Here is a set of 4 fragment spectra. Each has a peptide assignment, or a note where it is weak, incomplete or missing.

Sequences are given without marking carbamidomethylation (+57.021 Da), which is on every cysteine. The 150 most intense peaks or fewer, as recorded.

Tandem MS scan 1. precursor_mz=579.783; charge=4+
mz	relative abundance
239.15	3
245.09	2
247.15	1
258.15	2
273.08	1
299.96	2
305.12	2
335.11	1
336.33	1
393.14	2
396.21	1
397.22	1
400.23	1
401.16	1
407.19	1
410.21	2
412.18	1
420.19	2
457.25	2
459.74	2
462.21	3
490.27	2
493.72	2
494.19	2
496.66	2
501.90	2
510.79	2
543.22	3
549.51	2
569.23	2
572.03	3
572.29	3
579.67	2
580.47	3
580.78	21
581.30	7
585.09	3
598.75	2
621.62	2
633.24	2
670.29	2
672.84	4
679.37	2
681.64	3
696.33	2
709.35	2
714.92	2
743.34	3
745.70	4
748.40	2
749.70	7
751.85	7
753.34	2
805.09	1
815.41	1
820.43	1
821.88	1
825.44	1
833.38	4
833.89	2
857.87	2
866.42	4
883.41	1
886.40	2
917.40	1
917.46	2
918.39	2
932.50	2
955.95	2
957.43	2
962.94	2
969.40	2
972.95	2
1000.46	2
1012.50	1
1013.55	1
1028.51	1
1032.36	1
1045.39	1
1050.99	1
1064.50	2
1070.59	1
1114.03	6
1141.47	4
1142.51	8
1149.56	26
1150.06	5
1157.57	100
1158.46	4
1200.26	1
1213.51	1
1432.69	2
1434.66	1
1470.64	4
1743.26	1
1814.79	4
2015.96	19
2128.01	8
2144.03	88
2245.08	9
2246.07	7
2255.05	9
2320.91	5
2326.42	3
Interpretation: ATQRPPYCDGTHK[hydroxyisobutyryl]SEQVQK
Confidence: 35%
Measured neutral mass: 2315.103 Da
Peak identities: y2-NH3 at 258.15 | b4 at 457.25 | b12+++ at 462.21 | internal-PPYCD at 633.24 | y12-NH3++ at 743.34 | y12++ at 751.85 | y13++ at 833.38 | y7 at 932.50 | b8-NH3 at 957.43 | b16-H2O++ at 962.94 | y18-H2O++ at 1114.03 | y16 at 2015.96 | y17 at 2144.03 | y18 at 2245.08 | y18 isotope at 2246.07

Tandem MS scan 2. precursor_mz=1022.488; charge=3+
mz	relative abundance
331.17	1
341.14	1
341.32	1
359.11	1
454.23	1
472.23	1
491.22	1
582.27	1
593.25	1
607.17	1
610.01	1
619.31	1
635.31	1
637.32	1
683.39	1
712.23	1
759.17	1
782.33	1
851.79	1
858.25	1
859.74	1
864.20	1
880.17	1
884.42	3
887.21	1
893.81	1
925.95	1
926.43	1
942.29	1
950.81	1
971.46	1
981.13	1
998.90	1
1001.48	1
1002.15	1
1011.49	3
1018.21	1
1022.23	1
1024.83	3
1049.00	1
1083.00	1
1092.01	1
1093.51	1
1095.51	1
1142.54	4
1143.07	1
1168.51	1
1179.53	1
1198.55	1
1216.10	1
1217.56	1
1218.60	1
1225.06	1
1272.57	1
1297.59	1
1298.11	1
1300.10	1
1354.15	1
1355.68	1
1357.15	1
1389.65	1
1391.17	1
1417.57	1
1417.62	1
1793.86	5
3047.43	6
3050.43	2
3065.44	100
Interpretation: ESAAIYFTSGTSGPPK[hydroxyisobutyryl]M[Oxidation]AEHSHCSLGIK
Confidence: 30%
Measured neutral mass: 3064.442 Da
Peak identities: b4-H2O at 341.14 | b5-H2O at 454.23 | b6 at 635.31 | y8-NH3 at 884.42 | y16++ at 925.95 | y18-NH3++ at 1011.49 | b20++ at 1083.00 | y20++ at 1092.01 | y21++ at 1142.54 | b13 at 1272.57 | y23++ at 1297.59 | y24++ at 1354.15 | y25++ at 1389.65 | y15 at 1793.86 | prec at 3065.44

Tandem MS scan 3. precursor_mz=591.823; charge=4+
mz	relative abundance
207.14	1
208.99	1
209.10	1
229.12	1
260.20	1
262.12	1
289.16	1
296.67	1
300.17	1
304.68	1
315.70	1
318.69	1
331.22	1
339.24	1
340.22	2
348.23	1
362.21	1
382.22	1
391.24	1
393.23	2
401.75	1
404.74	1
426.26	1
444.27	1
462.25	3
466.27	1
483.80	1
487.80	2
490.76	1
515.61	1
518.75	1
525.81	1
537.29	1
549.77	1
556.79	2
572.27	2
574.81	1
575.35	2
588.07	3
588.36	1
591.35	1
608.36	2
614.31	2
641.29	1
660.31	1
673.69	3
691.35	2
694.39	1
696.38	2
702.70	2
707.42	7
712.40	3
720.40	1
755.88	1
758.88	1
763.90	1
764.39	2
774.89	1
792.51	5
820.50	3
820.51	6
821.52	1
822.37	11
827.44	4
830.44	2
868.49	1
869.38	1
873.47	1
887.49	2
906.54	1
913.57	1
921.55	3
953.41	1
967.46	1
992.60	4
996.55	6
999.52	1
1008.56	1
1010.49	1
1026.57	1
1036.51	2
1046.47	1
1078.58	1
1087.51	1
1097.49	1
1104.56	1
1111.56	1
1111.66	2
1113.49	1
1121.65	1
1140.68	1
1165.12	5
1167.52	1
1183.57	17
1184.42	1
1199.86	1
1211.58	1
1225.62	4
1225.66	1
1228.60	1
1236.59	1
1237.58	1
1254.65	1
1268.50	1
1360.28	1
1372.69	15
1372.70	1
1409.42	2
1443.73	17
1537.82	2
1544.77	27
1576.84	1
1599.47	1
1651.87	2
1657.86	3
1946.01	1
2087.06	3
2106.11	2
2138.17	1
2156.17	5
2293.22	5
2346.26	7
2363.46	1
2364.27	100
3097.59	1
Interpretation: AHGKK[hydroxyisobutyryl]VITAFNDGLNHLDSLK
Confidence: 45%
Close rivals: AHGK[hydroxyisobutyryl]KVITAFNDGLNHLDSLK (40%)
Same sequence; the site is what is uncertain.
Measured neutral mass: 2363.263 Da
Peak identities for the leading candidate: b2 at 209.10 | y2 at 260.20 | b5++ at 304.68 | b7-H2O++ at 401.75 | y4 at 462.25 | b9-H2O++ at 487.80 | y5 at 575.35 | b5 at 608.36 | y6-H2O at 694.39 | b6 at 707.42 | y6 at 712.40 | y14-NH3++ at 764.39 | a7 at 792.51 | b7 at 820.50 | b8 at 921.55 | b9 at 992.60 | y9 at 996.55 | y19++ at 1078.58 | y10 at 1111.56 | b10-H2O at 1121.65 | y11 at 1225.62 | y12 at 1372.69 | y13 at 1443.73 | y14 at 1544.77 | y15 at 1657.86 | b19-H2O at 2087.06 | y19-H2O at 2138.17 | y19 at 2156.17 | y20 at 2293.22 | prec at 2364.27

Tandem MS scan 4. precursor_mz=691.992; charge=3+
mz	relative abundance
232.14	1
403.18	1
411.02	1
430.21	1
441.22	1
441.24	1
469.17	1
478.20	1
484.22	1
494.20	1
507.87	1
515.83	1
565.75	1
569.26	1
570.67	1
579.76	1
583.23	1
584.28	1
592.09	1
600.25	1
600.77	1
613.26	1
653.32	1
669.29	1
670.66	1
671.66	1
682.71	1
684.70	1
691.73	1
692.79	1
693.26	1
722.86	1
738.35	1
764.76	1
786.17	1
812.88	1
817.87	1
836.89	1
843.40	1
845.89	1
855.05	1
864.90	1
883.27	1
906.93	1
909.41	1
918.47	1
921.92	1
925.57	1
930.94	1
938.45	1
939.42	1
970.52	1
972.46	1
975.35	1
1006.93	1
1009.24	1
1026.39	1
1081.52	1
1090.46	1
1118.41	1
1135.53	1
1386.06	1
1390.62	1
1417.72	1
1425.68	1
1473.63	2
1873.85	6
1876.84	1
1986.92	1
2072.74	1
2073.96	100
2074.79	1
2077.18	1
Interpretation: SLWK[hydroxyisobutyryl]HHEYYLHM[Oxidation]DGR
Confidence: 35%
Measured neutral mass: 2072.954 Da
Peak identities: y2 at 232.14 | y4-CH4SO at 430.21 | y4 at 494.20 | b8++ at 584.28 | y9++ at 600.25 | y5-H2O at 613.26 | prec-CH4SO+++ at 670.66 | b13++ at 921.92 | b10-H2O at 1425.68 | y11 at 1473.63 | y13 at 1873.85 | y14 at 1986.92 | prec at 2073.96

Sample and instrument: The material is from Mus musculus. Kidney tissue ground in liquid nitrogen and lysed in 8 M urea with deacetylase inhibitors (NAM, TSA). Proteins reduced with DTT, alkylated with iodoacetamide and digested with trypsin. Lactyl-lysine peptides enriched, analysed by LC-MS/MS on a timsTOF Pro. The proteins underwent trypsin digestion. Mass spectrometer used: timsTOF Pro. The peak lists were processed by MaxQuant, which moves fragments of known charge to their 1+ m/z.